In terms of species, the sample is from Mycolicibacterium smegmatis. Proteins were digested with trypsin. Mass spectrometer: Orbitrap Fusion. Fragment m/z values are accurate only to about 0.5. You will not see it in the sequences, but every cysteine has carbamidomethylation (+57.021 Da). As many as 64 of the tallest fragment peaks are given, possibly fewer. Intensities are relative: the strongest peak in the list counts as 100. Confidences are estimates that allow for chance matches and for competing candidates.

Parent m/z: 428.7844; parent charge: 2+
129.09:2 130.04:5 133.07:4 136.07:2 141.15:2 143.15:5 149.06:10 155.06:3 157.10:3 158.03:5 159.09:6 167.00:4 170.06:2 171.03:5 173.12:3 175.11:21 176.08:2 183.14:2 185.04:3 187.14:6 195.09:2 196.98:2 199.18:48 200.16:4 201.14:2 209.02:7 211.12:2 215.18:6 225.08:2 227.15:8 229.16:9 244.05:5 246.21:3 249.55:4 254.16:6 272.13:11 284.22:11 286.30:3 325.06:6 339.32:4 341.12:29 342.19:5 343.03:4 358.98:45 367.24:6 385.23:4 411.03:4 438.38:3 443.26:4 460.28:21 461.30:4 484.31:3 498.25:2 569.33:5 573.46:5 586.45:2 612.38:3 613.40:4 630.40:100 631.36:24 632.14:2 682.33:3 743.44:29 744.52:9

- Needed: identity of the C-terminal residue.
  R (arginine).

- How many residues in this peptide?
  Residues: 8.

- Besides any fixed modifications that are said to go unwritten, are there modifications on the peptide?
  No, there is none to report.

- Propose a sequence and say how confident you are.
  ILGITLAR, firm

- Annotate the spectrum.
  - y6, 630.40
- a2, 199.18
- y7, 743.44
- y6 M+1, 631.36
- y4, 460.28
- y1, 175.11
- b3, 284.22
- y2-NH3, 229.16
- y7 M+1, 744.52
- b2, 227.15
- y5, 573.46
- y6-NH3, 613.40
- y4 M+1, 461.30
- y4-NH3, 443.26
- y1-H2O, 157.10
- y2, 246.21
- y6-H2O, 612.38
- b5, 498.25

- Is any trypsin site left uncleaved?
  No.

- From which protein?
  Acyl-[acyl-carrier-protein] dehydrogenase MbtN (mbtN, I7FZF6), residues 260 to 267.

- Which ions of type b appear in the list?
  b2, b3 and b5.

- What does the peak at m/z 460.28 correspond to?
  m/z 460.28 corresponds to y4, i.e. the last 4 residues (TLAR), charge 1+.